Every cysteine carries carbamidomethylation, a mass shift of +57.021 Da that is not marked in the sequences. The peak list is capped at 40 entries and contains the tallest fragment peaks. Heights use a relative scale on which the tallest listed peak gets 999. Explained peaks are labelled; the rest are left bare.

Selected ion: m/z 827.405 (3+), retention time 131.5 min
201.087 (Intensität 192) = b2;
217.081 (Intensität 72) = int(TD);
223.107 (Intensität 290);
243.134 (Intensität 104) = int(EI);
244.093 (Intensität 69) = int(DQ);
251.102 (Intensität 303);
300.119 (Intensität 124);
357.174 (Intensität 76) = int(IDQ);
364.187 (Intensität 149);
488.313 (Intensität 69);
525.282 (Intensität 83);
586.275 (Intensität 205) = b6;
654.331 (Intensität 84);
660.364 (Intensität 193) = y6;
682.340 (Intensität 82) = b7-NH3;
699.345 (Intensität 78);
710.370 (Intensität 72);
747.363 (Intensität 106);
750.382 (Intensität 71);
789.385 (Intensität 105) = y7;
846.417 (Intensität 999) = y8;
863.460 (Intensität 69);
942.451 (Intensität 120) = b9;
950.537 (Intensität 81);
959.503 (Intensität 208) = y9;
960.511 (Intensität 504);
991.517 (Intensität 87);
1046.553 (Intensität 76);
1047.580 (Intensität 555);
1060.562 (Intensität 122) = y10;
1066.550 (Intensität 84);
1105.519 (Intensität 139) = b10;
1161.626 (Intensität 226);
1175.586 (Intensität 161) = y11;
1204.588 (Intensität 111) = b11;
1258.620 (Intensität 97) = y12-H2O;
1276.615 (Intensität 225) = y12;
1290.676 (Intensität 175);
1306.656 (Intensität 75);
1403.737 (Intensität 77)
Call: AEISNAIDQYVTDTIGEGEDLVK
Confidence: confident
Elemental formula: C106H170N26O42
Matched intensity: 49%
Backbone bonds with an ion: 11 of 22
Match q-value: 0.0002
Protein: Bifunctional purine biosynthesis protein ATIC (Atic, G3I1V4)
Species: Cricetulus griseus
Neutral mass: 2479.193 Da
Residues the ladder does not order: A1-E2, I3-A6, I7-Q9, G18-K23
Likely also present: SYLENPAFMLLDLK, 2+, precursor 827.43. Ions: b2 251.102, b3 364.187, y8 950.537, y10 1161.626, y11 1290.676

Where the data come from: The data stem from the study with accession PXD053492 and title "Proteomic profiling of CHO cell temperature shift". The material is from Cricetulus griseus. Sample conditions: strain: CHO-K1 (monoclonal antibody producing); material: cells; medium: SFM-II; treatment: temperature shift to 31 °C. Proteolytic enzyme: trypsin. The spectra come from Orbitrap Eclipse, and fragmentation was by HCD.